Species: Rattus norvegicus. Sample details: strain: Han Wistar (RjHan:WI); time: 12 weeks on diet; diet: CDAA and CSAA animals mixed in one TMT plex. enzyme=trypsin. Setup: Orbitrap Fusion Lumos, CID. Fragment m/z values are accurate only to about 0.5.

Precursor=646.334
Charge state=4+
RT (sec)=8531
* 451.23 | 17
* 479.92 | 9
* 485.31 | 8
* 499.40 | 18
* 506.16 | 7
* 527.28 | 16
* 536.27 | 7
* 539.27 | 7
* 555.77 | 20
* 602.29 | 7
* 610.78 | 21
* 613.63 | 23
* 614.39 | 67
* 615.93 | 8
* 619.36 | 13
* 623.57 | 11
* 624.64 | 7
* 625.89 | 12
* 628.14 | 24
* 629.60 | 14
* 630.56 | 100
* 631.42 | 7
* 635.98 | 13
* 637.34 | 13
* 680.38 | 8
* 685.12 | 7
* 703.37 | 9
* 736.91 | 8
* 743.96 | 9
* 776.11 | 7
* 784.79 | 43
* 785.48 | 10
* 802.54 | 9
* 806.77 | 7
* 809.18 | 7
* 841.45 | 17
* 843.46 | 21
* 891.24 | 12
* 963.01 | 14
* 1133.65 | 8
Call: [TMT6plex]-N[Deamidated]GTISVVLGGDHSM[Oxidation]AIGSISGHAR
How sure: 0.85
Modifications: a TMT 6/10/11-plex tag on the N-terminus, deamidation on N1 and oxidation on M14
Elemental formula: C105[13C]4H181N32[15N]O37S
Theoretical neutral mass: 2581.3121 Da
Bond coverage: 7 of 23
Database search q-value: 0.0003
Protein's organism: Rattus norvegicus
Residues whose order the peaks leave open: N1-S5, G9-H12, S13-A15, I16-I19, S20-R24
Labelled peaks: 784.79 y16(2+), 843.46 b15(2+), 841.45 y17(2+), 527.28 y5, 963.01 b18-H2O(2+), 891.24 y18(2+) or b16-H2O(2+), 802.54 b6, 703.37 b5, 602.29 y12(2+), 776.11 y16-H2O(2+)